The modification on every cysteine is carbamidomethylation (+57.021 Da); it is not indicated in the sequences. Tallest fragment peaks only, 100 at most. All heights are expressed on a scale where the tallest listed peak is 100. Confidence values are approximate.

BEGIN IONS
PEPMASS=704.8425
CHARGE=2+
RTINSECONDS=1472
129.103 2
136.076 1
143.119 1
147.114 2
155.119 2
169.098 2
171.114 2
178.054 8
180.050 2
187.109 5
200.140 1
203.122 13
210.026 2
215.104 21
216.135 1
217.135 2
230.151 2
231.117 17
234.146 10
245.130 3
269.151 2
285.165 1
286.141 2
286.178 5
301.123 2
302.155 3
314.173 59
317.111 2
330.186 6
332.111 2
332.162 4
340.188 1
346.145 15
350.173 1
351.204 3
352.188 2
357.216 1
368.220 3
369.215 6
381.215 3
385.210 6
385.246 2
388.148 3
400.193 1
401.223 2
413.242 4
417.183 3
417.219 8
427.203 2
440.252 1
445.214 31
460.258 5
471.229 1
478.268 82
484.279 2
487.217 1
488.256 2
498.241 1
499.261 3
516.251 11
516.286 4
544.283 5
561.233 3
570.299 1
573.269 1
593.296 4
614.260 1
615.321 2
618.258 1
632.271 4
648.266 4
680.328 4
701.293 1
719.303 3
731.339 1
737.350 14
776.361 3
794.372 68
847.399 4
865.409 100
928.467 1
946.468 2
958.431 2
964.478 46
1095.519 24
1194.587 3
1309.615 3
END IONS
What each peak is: 129.103 [y1-H2O], 143.119 [int. VA-CO], 147.114 [y1], 171.114 [int. VA], 187.109 [a2], 203.122 [int. VM-CO], 215.104 [b2], 216.135 [y2-H2O], 217.135 [int. PF-CO], 231.117 [int. VM], 234.146 [y2], 245.130 [int. PF], 286.178 [a3], 302.155 [int. MVA], 314.173 [b3], 317.111 [int. GGSD], 330.186 [int. VMV], 332.162 [int. PFS], 346.145 [int. DVM], 381.215 [y3], 401.223 [int. VMVA], 417.219 [a4], 427.203 [b4-H2O], 445.214 [b4], 460.258 [y4-H2O], 478.268 [y4], 516.286 [a5], 544.283 [b5], 593.296 [y5], 615.321 [b6], 680.328 [y6], 737.350 [y7], 776.361 [y8-H2O], 794.372 [y8], 847.399 [y9-H2O], 865.409 [y9], 946.468 [y10-H2O], 964.478 [y10], 1095.519 [y11], 1194.587 [y12], 1309.615 [y13]
First choice: VDVMVAGGSDPFSK (near certain, 99%)
Theoretical neutral mass: 1407.6704 Da
Precursor error: +0.0 ppm
Source protein: 3-oxoacyl-[acyl-carrier-protein] synthase 2 (fabF, Q1Q2X4)
Stretches of unproven order: none

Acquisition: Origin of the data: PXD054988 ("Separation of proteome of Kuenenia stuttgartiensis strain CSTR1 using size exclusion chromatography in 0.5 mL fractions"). The analysed material came from Candidatus Kuenenia stuttgartensis. Peptides were produced with trypsin as the protease. The mass spectrometer used was Orbitrap Fusion, with HCD as the fragmentation method.